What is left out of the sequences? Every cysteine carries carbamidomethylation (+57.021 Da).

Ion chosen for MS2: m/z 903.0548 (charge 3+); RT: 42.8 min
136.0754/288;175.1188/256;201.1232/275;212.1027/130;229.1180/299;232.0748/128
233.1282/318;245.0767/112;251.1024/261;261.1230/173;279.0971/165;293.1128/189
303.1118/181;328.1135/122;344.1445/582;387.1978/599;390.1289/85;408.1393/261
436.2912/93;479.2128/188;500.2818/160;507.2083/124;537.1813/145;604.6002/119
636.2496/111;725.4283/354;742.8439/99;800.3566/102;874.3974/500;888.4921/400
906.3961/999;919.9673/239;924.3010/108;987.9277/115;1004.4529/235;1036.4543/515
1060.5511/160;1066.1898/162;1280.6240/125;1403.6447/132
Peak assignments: 136.08 = imm(Y), 175.12 = y1, 201.12 = a2, 229.12 = b2, 233.13 = PY-CO internal, 245.08 = ED internal, 251.10 = DY-CO internal, 261.12 = PY internal, 279.10 = DY internal, 293.11 = YE internal, 328.11 = PDD internal, 344.14 = b3, 387.20 = y3, 390.13 = EDY-H2O internal, 408.14 = EDY internal, 436.29 = PKLP internal, 479.21 = a4, 500.28 = y4, 507.21 = b4, 537.18 = EDYE internal, 636.25 = b5, 725.43 = y6, 742.84 = y13^2, 800.36 = y14^2, 874.40 = y16-CH4SO^2, 888.49 = y7, 906.40 = y16^2, 987.93 = y17^2, 1004.45 = y18-CH4SO^2, 1036.45 = y18^2, 1280.62 = y11
Peptide call: VEDYEPYPDDGM(ox)GYGDYPKLPDR
Match confidence: 99%
Intensity explained: 86%
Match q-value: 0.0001
Protein: NADH dehydrogenase [ubiquinone] 1 beta subcomplex subunit 8, mitochondrial (NDUFB8, O95169)
Organism: Homo sapiens

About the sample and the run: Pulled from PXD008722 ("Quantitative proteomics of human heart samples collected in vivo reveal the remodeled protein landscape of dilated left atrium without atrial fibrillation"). The biological source of the sample is Homo sapiens. Conditions of this sample: material: right atrium biopsy; clinical group: mitral valve regurgitation; fraction: 10. Peptides were produced with trypsin as the protease. Instrument: Q Exactive, HCD.